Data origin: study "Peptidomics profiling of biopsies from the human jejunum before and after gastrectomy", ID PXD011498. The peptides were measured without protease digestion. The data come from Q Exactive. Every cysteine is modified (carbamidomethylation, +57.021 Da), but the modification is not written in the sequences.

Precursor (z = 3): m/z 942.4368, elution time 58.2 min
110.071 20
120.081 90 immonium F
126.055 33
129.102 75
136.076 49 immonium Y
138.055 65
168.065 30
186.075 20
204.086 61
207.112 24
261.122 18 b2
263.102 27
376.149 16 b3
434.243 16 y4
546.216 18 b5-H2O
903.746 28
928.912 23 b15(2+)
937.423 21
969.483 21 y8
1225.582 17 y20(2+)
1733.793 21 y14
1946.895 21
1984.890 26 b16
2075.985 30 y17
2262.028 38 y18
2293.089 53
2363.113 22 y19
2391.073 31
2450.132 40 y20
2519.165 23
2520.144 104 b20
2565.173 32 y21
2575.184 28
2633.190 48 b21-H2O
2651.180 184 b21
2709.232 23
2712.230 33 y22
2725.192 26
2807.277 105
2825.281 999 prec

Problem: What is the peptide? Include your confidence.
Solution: [Acetyl]-AFDSTWKVDRSENYDKFMEKMGV [confident]

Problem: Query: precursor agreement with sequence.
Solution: The error is +1.7 ppm relative to the theoretical m/z of 942.4352.

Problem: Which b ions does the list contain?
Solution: b2, b3, b15, b16, b20 and b21.

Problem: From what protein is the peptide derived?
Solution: Fatty acid-binding protein, intestinal (FABP2, P12104), residues 2 to 24.